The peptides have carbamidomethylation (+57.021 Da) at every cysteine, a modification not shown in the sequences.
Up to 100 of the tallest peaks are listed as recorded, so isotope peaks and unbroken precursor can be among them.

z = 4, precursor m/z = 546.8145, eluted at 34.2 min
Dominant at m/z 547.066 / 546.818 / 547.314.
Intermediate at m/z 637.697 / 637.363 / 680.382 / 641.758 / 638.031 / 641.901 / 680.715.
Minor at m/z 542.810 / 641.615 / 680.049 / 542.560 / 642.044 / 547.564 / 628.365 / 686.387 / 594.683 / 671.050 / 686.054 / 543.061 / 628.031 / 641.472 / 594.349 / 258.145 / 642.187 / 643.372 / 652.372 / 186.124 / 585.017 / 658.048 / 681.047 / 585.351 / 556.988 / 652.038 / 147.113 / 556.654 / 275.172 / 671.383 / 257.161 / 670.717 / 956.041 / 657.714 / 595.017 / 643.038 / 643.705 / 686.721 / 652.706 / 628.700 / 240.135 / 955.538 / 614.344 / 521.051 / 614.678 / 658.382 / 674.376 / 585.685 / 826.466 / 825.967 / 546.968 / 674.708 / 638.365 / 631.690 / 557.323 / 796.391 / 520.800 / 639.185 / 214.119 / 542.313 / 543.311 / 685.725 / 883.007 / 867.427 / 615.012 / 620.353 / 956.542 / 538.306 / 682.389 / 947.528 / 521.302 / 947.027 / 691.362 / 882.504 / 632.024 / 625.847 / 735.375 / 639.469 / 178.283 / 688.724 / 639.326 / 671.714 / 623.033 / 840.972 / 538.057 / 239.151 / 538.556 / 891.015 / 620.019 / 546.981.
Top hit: NVIGARRASWRIISSIEQK - 95%
Chemical formula: C95H162N32O27 | Calculated monoisotopic mass: 2183.2287 Da | Mass error: +0.1 ppm | Backbone bonds with an ion: 7 of 18 | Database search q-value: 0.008 | Observed mass: 2183.229 Da
Marked peaks: 147.113 = y1, 275.172 = y2, 691.362 = y6, 620.019 = y16 3+, 657.714 = y17 3+, 214.119 = b2, 556.654 = b15 3+, 891.015 = b16 2+, 594.349 = b16 3+, 955.538 = b17 2+, 637.363 = b17 3+, 680.049 = b18 3+, 257.161 = y2-H2O, 258.145 = y2-NH3, 625.847 = b11-NH3 2+, 682.389 = b12-NH3 2+, 825.967 = b15-NH3 2+, 882.504 = b16-NH3 2+, 947.027 = b17-NH3 2+, 186.124 = a2, 542.313 = precursor-H2O 4+, 542.560 = precursor-NH3 4+, 546.818 = precursor 4+, 542.810 = precursor-NH3 4+ isotope, 543.061 = precursor-NH3 4+ 2nd isotope, 543.311 = precursor-NH3 4+ 3rd isotope, 547.066 = precursor 4+ isotope, 547.314 = precursor 4+ 2nd isotope, 547.564 = precursor 4+ 3rd isotope, 556.988 = b15 3+ isotope, 557.323 = b15 3+ 2nd isotope, 594.683 = b16 3+ isotope, 595.017 = b16 3+ 2nd isotope, 620.353 = y16 3+ isotope, 637.697 = b17 3+ isotope, 638.031 = b17 3+ 2nd isotope, 638.365 = b17 3+ 3rd isotope, 658.048 = y17 3+ isotope, 658.382 = y17 3+ 2nd isotope, 680.382 = b18 3+ isotope, 680.715 = b18 3+ 2nd isotope, 681.047 = b18 3+ 3rd isotope, 826.466 = b15-NH3 2+ isotope, 883.007 = b16-NH3 2+ isotope, 947.528 = b17-NH3 2+ isotope, 956.041 = b17 2+ isotope, 956.542 = b17 2+ 2nd isotope

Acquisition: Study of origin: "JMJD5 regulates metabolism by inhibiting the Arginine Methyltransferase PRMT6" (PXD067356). The study's record names Homo sapiens and Mus musculus. Sample details: genotype: JMJD5 wild type. Peptides were generated by digestion with trypsin. Spectra were acquired by HCD fragmentation; the instrument was Orbitrap Fusion Lumos.